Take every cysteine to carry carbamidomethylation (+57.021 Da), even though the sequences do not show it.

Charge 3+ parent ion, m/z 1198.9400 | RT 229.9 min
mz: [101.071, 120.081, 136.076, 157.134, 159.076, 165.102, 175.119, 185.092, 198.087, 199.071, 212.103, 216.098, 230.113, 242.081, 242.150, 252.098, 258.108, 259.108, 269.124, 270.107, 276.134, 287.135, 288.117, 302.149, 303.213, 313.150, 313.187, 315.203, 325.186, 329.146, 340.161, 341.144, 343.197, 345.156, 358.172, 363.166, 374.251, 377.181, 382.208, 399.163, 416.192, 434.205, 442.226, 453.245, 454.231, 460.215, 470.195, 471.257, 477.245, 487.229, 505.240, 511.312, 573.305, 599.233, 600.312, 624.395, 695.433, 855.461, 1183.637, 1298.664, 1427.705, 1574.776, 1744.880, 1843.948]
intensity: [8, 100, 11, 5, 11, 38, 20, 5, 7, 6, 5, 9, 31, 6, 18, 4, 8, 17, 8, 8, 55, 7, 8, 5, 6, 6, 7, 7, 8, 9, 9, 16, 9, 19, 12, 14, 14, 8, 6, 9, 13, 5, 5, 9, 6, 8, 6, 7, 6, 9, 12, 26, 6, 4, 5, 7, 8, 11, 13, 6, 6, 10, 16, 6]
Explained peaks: 175.119 [y1] | 303.213 [y2] | 374.251 [y3] | 511.312 [y4] | 624.395 [y5] | 695.433 [y6] | 855.461 [y7] | 1183.637 [y10] | 1298.664 [y11] | 1427.705 [y12] | 1574.776 [y13] | 1744.880 [y15] | 1843.948 [y16] | 276.134 [b2] | 363.166 [b3] | 434.205 [b4] | 505.240 [b5] | 259.108 [b2-NH3] | 345.156 [b3-H2O] | 416.192 [b4-H2O] | 487.229 [b5-H2O] | 600.312 [b6-H2O] | 477.245 [a5] | 159.076 [internal SA] | 198.087 [internal QS-H2O] | 212.103 [internal SAA-H2O] | 216.098 [internal QS] | 230.113 [internal SAA] | 242.150 [internal LQ] | 258.108 [internal QE] | 269.124 [internal QSA-H2O] | 270.107 [internal EAS-H2O] | 287.135 [internal QSA] | 288.117 [internal EAS] | 313.187 [internal ALQ] | 329.146 [internal QEA] | 343.197 [internal SAAI] | 358.172 [internal QSAA] | 101.071 [imm(Q)] | 120.081 [imm(F)] | 136.076 [imm(Y)]
ID: FQSAAIGALQEASEAYLVGLFEDTNLCAIHAKR via the M+1 peak
Posterior probability: 85%
Lower-ranked matches: n/a
Mods: only the fixed ones; Backbone bonds with an ion: 17 of 32; Residues the ladder does not order: F1-Q2, I6-L17, G19-L20, T24-L26

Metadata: Sample: Homo sapiens. Sample conditions: material: peripheral blood mononuclear cells; treatment: untreated control; extract: nuclear proteins; method: Q Exactive LC-MS/MS. Protein digestion was performed with trypsin. Fragmentation by HCD.